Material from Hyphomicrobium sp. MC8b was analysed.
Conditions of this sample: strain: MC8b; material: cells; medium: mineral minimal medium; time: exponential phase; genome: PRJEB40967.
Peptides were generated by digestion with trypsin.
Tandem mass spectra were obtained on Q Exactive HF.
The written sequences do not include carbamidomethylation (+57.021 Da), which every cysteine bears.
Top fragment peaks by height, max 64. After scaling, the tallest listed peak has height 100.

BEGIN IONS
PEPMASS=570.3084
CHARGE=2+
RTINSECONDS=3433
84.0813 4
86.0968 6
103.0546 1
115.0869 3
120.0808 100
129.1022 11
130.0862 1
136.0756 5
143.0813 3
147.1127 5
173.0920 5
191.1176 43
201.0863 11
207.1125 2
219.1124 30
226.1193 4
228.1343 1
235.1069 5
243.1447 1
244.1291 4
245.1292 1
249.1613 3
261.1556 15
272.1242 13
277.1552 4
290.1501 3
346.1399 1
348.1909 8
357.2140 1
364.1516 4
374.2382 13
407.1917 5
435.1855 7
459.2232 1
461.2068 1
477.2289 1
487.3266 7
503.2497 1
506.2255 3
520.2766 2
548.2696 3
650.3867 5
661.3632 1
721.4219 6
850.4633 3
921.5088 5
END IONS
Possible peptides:
1. FAAEAYILNK (prob. 0.99)
Calculated mass: 1138.6023 Da | Share of listed intensity explained: 93% | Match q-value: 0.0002 | Protein match: Elongation factor Tu (tuf, A0A1I7ND00) | Order taken from the database: F1-A2
Interpreted peaks: imm K-NH3 (84.0813); imm L/I (86.0968); internal AA-CO (115.0869); imm F (120.0808); y(1)-H2O+ (129.1022); y(1)-NH3+ (130.0862); imm Y (136.0756); internal AA (143.0813); y(1)+ (147.1127); internal AE-CO (173.0920); a(2)+ (191.1176); internal AE (201.0863); internal AY-CO (207.1125); b(2)+ (219.1124); internal LN (228.1343); internal AY (235.1069); y(2)-H2O+ (243.1447); y(2)-NH3+ (244.1291); internal YI-CO (249.1613); y(2)+ (261.1556); internal AAE (272.1242); internal YI (277.1552); b(3)+ (290.1501); internal EAY-H2O (346.1399); internal AYI (348.1909); y(3)-NH3+ (357.2140); internal EAY (364.1516); y(3)+ (374.2382); internal AEAY (435.1855); y(4)+ (487.3266); y(5)+ (650.3867); y(6)+ (721.4219); y(7)+ (850.4633); y(8)+ (921.5088)